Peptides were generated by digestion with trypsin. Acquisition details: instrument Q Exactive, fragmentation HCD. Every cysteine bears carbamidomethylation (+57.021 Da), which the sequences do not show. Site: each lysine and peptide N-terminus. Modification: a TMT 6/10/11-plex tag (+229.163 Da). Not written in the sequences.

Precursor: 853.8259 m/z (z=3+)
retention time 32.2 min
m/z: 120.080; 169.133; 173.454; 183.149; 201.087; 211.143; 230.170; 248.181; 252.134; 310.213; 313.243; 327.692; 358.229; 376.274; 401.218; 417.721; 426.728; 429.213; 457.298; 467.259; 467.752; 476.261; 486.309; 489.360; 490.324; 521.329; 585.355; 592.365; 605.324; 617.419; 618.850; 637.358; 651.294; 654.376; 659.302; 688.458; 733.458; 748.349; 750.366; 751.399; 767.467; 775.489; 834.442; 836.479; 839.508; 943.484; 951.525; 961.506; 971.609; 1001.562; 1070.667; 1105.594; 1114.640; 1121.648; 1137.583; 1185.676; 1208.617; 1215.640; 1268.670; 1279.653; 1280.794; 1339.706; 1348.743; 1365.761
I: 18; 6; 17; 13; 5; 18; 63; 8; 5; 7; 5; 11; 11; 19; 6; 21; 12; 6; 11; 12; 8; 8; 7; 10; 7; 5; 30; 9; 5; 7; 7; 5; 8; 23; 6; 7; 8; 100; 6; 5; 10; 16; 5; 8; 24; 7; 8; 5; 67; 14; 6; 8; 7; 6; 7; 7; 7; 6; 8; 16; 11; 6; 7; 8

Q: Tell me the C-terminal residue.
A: Lysine, i.e. K.

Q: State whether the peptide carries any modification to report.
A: Yes, this peptide has oxidation on M3.

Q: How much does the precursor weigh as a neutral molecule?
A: Evaluating 3 × (m/z − 1.00728) gives 2558.456 Da.

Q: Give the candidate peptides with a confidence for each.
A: FIM[+15.9949]NTVADAAPIVPVSAQLK, very high

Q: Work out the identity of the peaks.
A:
971.609,y7
230.170,whole tag
376.274,y1
120.080,imm F
775.489,y5
1279.653,b10
489.360,y2
951.525,b6
688.458,y4
490.324,b2
310.213,int PIV
617.419,y3
486.309,y7(2+)
1137.583,b8
1208.617,b9
1070.667,y8
637.358,b3
751.399,b4
834.442,b5-H2O